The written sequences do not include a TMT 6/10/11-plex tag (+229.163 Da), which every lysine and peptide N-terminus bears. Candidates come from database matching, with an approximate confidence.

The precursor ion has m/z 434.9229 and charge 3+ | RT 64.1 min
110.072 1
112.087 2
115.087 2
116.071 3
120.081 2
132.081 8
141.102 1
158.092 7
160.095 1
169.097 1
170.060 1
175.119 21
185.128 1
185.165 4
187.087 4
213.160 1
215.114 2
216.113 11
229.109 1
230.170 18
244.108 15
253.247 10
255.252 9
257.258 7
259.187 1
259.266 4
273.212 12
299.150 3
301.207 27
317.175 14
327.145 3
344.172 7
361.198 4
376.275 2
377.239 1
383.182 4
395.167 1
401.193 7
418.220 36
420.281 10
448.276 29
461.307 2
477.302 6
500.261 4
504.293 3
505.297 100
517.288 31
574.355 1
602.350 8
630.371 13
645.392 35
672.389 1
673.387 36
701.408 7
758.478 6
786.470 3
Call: AFGPALVGWR
How sure: confident, 99%
PTMs: only the fixed ones; Explained intensity: 84%; Bond coverage: 9 of 9; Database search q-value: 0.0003; Source protein: Probable aquaporin TIP-type (KIW84_061473, A0A9D4W353); Taxon: Pisum sativum; Neutral mass: 1301.747 Da; Stretches of unproven order: none
Interpreted peaks:
112.087	immonium R-NH3
120.081	immonium F
141.102	internal-PA-CO
158.092	y1-NH3
169.097	internal-PA
175.119	y1
185.128	internal-AL
185.165	internal-LV-CO
213.160	internal-LV
216.113	internal-GW-CO
230.170	tag ion
244.108	internal-GW
273.212	a1
301.207	b1
344.172	y2-NH3
361.198	y2
401.193	y3-NH3
418.220	y3
420.281	a2
448.276	b2
477.302	a3
500.261	y4-NH3
505.297	b3
517.288	y4
574.355	a4
602.350	b4
630.371	y5
645.392	a5
673.387	b5
701.408	y6
758.478	a6
786.470	b6

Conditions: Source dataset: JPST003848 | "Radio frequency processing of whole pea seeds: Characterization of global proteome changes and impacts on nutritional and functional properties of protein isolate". The sample was taken from Lathyrus oleraceus subsp. oleraceus. The sample: material: seed protein isolate. Cleavage enzyme: trypsin. Measured on Q Exactive.